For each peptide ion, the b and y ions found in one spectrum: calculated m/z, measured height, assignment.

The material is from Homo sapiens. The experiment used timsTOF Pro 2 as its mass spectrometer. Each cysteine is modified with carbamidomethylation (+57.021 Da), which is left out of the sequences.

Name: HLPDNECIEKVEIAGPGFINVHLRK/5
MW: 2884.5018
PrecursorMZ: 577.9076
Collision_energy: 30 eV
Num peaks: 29
251.150 7 b2
303.214 15 y2
353.661 29 b6++
383.738 60 y6++
416.298 65 y3
440.280 24 y7++
463.230 38 b4
513.814 55 y8++
542.325 36 y9++
553.357 26 y4
554.740 36 b9++
577.273 28 b5
590.851 61 y10++
618.788 20 b10++
619.362 100 y11++
652.425 65 y5
654.880 68 y12++
668.322 48 b11++
706.315 19 b6
732.843 45 b12++
766.468 28 y6
866.346 7 b7
879.552 18 y7
979.430 18 b8
1083.642 8 y9
1108.473 36 b9
1236.568 15 b10
1237.716 20 y11
1308.754 17 y12

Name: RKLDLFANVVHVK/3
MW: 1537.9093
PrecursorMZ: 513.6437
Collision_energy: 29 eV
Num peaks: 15
246.181 59 y2
291.192 9 y5++
383.240 42 y3
383.732 31 y7++
482.309 37 y4
513.314 100 b4
529.311 9 b9++
626.398 38 b5
695.420 32 y6
766.457 9 y7
773.467 25 b6
844.504 20 b7
913.525 10 y8
958.547 9 b8
1057.615 20 b9

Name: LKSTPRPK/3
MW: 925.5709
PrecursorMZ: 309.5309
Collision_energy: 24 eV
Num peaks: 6
244.166 39 y2
329.218 24 b3
400.267 7 y3
497.319 100 y4
598.367 61 y5
685.399 34 y6

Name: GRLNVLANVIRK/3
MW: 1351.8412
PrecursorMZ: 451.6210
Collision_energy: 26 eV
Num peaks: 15
221.132 13 b4++
270.666 17 b5++
327.208 12 b6++
350.727 13 y6++
416.298 11 y3
441.257 52 b4
515.366 18 y4
540.325 100 b5
629.409 31 y5
653.409 14 b6
700.446 24 y6
724.446 9 b7
813.531 3 y7
838.489 3 b8
937.558 3 b9

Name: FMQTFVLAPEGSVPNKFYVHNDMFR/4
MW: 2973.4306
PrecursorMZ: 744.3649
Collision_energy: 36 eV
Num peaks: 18
407.175 62 b3
410.182 100 y6++
453.228 17 y3
508.222 68 b4
568.255 26 y4
655.291 74 b5
682.298 30 y5
784.377 52 y12++
819.357 49 y6
833.912 37 y13++
877.428 14 y14++
905.938 68 y15++
918.425 52 y7
1018.986 12 y17++
1054.505 12 y18++
1081.488 27 y8
1228.557 18 y9
1567.747 26 y12